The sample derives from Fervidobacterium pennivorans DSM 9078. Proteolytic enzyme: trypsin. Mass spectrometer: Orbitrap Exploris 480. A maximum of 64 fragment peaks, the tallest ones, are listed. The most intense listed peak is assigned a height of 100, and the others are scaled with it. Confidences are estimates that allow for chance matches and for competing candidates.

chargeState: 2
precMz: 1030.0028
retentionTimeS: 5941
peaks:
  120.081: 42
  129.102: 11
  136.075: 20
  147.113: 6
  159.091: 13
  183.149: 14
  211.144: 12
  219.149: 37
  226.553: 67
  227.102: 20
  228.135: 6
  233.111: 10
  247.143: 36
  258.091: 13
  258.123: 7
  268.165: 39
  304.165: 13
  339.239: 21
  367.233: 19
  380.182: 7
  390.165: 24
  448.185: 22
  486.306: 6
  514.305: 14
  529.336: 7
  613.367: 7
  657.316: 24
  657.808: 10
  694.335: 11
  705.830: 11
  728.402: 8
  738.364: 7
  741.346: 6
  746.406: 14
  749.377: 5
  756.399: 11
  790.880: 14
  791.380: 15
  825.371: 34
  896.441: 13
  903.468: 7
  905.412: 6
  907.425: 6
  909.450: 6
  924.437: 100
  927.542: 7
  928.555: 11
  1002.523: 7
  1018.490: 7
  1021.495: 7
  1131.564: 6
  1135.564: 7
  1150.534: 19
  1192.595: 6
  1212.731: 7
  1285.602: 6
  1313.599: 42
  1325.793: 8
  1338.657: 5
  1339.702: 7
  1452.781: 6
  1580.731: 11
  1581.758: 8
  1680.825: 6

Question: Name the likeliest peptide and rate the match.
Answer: {"WLEQHMVPEYPLGVFVD": "confident"}

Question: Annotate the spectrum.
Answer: 120.081 is imm F, 136.075 is imm Y, 159.091 is imm W, 233.111 is y2, 268.165 is internal-PLG, 304.165 is internal-GVF, 367.233 is internal-PLGV, 380.182 is y3, 390.165 is internal-PEY, 514.305 is internal-PLGVF, 613.367 is internal-PLGVFV, 694.335 is b5, 705.830 is b11(2+), 728.402 is y7-H2O, 746.406 is y7, 790.880 is b13(2+), 791.380 is b13(2+) 13C, 825.371 is b6, 896.441 is a7, 924.437 is b7, 1021.495 is b8, 1135.564 is y10, 1150.534 is b9, 1285.602 is a10, 1313.599 is b10

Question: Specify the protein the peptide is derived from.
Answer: 2-oxoacid:ferredoxin oxidoreductase, beta subunit (Ferpe_0350, H9UAE8), residues 229 to 245.

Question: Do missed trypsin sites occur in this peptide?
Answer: It has none.

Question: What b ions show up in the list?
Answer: b5, b6, b7, b8, b9, b10, b11 and b13.

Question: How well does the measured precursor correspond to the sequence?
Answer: The calculated value is m/z 1030.0033, and the resulting error is -0.5 ppm.